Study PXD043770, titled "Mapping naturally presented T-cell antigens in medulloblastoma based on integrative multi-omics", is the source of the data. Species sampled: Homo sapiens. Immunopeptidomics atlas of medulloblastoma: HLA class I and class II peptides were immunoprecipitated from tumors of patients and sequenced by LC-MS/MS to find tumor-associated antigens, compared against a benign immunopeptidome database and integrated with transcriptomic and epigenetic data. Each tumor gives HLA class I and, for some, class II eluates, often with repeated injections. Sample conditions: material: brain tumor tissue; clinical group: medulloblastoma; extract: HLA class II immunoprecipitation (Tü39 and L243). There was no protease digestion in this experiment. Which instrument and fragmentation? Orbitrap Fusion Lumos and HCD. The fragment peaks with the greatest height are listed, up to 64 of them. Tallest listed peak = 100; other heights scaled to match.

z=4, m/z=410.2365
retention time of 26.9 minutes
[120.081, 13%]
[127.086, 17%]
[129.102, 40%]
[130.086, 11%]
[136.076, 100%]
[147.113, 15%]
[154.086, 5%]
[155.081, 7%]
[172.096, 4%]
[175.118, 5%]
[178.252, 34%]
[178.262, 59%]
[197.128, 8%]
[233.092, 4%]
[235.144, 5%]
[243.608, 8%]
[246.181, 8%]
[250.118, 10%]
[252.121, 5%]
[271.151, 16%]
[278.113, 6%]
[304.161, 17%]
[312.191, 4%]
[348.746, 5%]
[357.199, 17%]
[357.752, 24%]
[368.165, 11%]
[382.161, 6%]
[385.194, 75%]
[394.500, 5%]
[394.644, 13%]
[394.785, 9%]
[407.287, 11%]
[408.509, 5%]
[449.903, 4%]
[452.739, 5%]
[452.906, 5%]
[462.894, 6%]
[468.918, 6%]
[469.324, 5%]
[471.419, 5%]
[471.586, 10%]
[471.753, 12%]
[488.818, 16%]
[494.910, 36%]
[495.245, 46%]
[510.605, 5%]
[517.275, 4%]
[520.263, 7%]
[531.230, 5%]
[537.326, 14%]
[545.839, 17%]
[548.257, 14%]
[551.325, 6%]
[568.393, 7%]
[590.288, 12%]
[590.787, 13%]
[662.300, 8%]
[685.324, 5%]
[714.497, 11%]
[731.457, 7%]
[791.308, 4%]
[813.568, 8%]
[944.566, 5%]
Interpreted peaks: 147.113 -> y1; 246.181 -> y2; 714.497 -> y6; 357.752 -> y6++; 813.568 -> y7; 407.287 -> y7++; 488.818 -> y8++; 545.839 -> y9++; 271.151 -> b2; 385.194 -> b3; 548.257 -> b4; 662.300 -> b5; 129.102 -> y1-H2O; 130.086 -> y1-NH3; 537.326 -> y9-NH3++; 368.165 -> b3-NH3; 531.230 -> b4-NH3; 357.199 -> a3; 520.263 -> a4; 250.118 -> internal NY-CO; 278.113 -> internal NY; 469.324 -> internal IRAK; 136.076 -> imm. Y
Shortlist: {"RNNYNYVIRAKVK": "99%"}
PTMs: none | Precursor error: +0.4 ppm | Backbone bonds with an ion: 8 of 12 | Taxon: Homo sapiens